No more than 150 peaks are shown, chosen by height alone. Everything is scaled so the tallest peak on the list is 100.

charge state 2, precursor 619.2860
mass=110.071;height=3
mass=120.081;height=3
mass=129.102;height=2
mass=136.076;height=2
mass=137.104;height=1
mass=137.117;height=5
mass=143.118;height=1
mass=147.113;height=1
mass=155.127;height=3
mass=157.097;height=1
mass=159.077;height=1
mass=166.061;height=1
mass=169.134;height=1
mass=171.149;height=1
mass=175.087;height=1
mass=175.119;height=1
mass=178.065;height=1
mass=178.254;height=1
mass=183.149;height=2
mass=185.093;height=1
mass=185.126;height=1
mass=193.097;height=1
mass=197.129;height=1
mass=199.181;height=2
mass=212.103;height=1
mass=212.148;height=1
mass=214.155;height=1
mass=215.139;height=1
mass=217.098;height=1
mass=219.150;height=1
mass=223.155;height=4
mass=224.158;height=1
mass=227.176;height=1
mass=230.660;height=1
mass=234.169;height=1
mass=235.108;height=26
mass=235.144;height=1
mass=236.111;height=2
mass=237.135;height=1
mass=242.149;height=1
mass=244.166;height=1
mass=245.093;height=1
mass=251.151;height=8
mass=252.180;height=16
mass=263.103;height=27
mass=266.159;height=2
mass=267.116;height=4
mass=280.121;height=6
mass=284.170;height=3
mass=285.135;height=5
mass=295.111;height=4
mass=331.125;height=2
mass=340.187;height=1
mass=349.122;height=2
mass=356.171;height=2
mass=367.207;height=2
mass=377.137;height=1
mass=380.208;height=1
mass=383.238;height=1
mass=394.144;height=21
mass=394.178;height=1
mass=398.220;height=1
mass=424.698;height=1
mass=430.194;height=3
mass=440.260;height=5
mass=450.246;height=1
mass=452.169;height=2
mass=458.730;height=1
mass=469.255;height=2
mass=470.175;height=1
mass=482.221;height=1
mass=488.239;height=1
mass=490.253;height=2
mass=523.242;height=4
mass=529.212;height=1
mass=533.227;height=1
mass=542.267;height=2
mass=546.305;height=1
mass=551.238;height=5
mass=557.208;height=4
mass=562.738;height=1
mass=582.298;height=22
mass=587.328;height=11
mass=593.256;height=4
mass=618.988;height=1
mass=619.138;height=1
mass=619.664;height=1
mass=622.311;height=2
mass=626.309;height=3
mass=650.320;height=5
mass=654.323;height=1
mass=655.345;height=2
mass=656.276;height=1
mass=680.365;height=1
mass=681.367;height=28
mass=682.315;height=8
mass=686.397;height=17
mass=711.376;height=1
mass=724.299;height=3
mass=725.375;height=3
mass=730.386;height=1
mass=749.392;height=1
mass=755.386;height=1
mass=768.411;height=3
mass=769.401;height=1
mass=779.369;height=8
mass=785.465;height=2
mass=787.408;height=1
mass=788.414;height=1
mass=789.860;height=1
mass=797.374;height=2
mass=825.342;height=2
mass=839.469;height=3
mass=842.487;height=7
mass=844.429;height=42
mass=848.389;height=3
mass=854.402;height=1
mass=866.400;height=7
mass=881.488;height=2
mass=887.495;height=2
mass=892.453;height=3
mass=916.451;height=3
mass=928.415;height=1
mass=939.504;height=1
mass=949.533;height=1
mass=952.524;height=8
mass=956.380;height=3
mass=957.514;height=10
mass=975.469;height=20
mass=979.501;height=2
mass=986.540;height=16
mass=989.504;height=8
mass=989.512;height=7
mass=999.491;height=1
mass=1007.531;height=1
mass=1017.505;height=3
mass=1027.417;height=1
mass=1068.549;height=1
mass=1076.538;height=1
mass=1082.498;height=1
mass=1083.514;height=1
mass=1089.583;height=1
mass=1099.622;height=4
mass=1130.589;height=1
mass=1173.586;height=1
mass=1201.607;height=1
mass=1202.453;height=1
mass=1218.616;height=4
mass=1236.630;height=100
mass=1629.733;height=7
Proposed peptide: DFMYVSQDPK[Label:13C(6)15N(2)]
Estimated probability: 99%
Other candidates: -
Calculated mass: 1236.5576 Da; Bonds covered: 7 of 9; Species: Homo sapiens; Residues the ladder does not order: D1-F2, S6-Q7
Explained peaks:
F immonium	120.081
Y immonium	136.076
y_1-H2O	137.117
y_1	155.127
y_2-H2O	234.169
a_2	235.108
a_2 isotope	236.111
b_2-H2O	245.093
y_2	252.180
b_2	263.103
internal-SQD	331.125
y_3	367.207
b_3	394.144
internal-MYV	394.178
internal-VSQD	430.194
y_8++	488.239
a_4	529.212
b_4	557.208
y_5	582.298
b_5	656.276
y_6	681.367
y_7	844.429
y_8	975.469

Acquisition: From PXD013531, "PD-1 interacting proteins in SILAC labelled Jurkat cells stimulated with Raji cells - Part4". Organism(s): Homo sapiens. Recorded for this sample: strain: Jurkat T cells with heavy-labelled Raji B cells; material: PD-1-OST affinity-purified complexes from cell lysate; extract: Strep-Tactin affinity purification. The peptides result from digestion with trypsin. Acquisition instrument: Orbitrap Fusion Lumos. These are deconvoluted peaks, so an ion of higher charge, the precursor included, can appear at its 1+ m/z.